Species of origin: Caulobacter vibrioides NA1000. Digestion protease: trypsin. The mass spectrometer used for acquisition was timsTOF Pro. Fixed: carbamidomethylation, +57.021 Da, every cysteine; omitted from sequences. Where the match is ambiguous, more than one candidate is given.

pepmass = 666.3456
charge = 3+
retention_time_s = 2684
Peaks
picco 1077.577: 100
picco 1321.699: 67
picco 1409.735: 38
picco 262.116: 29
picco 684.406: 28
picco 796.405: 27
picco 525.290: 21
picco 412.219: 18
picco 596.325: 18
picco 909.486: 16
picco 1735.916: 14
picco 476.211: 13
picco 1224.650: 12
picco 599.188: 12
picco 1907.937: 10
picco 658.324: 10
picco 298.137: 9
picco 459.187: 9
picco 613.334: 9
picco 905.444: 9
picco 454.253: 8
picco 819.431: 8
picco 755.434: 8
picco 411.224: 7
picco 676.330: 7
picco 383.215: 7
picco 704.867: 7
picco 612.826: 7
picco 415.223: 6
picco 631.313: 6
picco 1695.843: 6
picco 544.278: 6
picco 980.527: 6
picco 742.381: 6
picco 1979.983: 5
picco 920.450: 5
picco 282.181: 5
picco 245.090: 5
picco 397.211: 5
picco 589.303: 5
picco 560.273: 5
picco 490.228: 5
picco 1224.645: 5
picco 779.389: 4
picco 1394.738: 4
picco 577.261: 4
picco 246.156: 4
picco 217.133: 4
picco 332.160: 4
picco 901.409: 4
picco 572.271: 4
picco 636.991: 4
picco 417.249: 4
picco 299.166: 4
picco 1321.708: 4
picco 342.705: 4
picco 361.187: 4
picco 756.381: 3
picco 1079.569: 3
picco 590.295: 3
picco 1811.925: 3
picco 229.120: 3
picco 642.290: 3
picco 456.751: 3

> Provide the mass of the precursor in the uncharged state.
By the relation M = (m/z − 1.00728) × 3, M is 1996.015 Da.

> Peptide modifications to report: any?
Negative.

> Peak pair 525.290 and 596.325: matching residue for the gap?
Delta = 71.035; match: alanine (A) (residue mass 71.037).

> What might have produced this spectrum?
FNVDLSPFPALEAAAAHAR (confidence 99%)

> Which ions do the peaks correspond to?
229.120 (int. DL), 245.090 (b2-17), 246.156 (y2), 262.116 (b2), 282.181 (int. PAL), 332.160 (int. SPF), 361.187 (b3), 383.215 (y3), 411.224 (int. PALE), 454.253 (y4), 459.187 (b4-17), 476.211 (b4), 525.290 (y5), 572.271 (b5-17), 589.303 (b5), 596.325 (y6), 612.826 (y12(2+)), 613.334 (y12(2+) isotope), 658.324 (b6-18), 676.330 (b6), 704.867 (y14(2+)), 796.405 (y8), 909.486 (y9), 920.450 (b8), 980.527 (y10), 1077.577 (y11), 1224.650 (y12), 1321.699 (y13), 1735.916 (y17)

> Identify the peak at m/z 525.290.
Identity of m/z 525.290: y5 - the last 5 residues (AAHAR), charge 1+.

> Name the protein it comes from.
Maleylpyruvate isomerase (CCNA_03683, A0A0H3CFM6), residues 176 to 194.

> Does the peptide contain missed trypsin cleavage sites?
No.